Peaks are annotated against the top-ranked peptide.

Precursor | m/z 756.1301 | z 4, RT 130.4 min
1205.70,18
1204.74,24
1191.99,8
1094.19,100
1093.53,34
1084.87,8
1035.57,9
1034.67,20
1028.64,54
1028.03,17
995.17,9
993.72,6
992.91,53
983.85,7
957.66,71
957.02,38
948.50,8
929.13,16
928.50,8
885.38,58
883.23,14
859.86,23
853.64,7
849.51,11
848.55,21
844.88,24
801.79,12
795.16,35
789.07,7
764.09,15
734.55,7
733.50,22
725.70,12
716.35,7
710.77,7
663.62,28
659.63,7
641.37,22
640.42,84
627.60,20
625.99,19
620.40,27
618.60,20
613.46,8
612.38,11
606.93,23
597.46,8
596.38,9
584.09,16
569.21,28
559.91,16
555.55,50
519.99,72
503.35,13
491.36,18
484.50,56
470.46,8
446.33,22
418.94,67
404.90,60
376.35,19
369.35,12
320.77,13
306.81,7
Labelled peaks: 376.35 = y_1, 491.36 = y_2, 620.40 = y_3, 733.50 = y_4, 848.55 = y_5, 1034.67 = y_6, 1204.74 = y_8, 659.63 = y_9++, 885.38 = y_13++, 928.50 = y_14++, 957.02 = y_15++, 992.91 = y_16++, 1028.03 = y_17++, 1093.53 = y_18++, 1191.99 = y_20++, 795.16 = y_20+++, 446.33 = b_2, 503.35 = b_3, 640.42 = b_4, 320.77 = b_4++, 369.35 = b_5++, 418.94 = b_6++, 484.50 = b_7++, 519.99 = b_8++, 555.55 = b_9++, 584.09 = b_10++, 627.60 = b_11++, 569.21 = b_15+++, 606.93 = b_16+++, 625.99 = b_17+++, 663.62 = b_18+++, 725.70 = b_19+++, 764.09 = b_20+++, 801.79 = b_21+++, 612.38 = a_4, 641.37 = b_4 M+1, 734.55 = y_4 M+1, 849.51 = y_5 M+1, 1035.57 = y_6 M+1, 1205.70 = y_8 M+1
Suggested sequence: (tmt)-TDGHPVMAAGSPC(cam)GHIGLWDLEDK(tmt)
Confidence: secure, 99%
Mods: a TMT 6/10/11-plex tag on the N-terminus, carbamidomethylation on C13 and a TMT 6/10/11-plex tag on K24
Matched intensity: 68%
Bonds covered: 19 of 23
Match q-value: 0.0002
Protein's organism: Homo sapiens
Precursor neutral mass: 3020.491 Da
Residues whose order the peaks leave open: T1-D2, P12-H15

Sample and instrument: Biological source: Homo sapiens. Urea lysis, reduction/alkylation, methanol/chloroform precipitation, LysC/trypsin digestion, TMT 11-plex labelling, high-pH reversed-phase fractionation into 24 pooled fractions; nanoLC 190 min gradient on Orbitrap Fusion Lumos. The sample: run type: fraction series; strain: Jurkat; material: cells; health: T-cell acute lymphoblastic leukemia cell line; time: 4 hours; tmt channels: vehicle (DMSO) x3, ALV1 1 µM, ALV2 1 µM; fraction: 18. The digestion used trypsin. The measurements used Orbitrap Fusion Lumos as the mass spectrometer and CID for fragmentation. The fragment scans are low resolution (about ±0.5 m/z).